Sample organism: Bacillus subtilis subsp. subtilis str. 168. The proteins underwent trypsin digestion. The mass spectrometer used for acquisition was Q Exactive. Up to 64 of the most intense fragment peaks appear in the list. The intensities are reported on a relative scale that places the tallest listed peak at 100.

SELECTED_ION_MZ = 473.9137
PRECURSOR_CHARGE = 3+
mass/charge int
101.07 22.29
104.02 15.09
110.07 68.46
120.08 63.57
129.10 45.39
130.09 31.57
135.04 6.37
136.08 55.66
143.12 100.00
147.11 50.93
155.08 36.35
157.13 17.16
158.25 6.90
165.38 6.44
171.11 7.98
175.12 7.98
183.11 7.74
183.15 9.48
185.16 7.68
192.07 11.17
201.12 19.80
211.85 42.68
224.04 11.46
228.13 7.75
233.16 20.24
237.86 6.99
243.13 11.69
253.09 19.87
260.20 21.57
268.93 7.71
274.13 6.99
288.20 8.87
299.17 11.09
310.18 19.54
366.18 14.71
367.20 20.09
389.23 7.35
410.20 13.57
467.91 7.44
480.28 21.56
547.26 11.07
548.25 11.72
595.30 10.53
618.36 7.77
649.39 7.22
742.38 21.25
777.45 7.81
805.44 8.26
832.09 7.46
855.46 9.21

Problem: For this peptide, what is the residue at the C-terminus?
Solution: K (lysine).

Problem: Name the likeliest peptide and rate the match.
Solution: QAIDHLFDLGYK - 0.99

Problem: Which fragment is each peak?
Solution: 147.11 = y1 | 310.18 = y2 | 367.20 = y3 | 480.28 = y4 | 595.30 = y5 | 742.38 = y6 | 855.46 = y7 | 129.10 = y1-18 | 130.09 = y1-17 | 410.20 = b4-18 | 547.26 = b5-18 | 548.25 = b5-17 | 274.13 = b5-18^2 | 101.07 = a1 | 467.91 = p-18^3 | 143.12 = internal LG-28 | 171.11 = internal LG | 253.09 = internal DH | 366.18 = internal IDH | 110.07 = immonium H | 120.08 = immonium F | 136.08 = immonium Y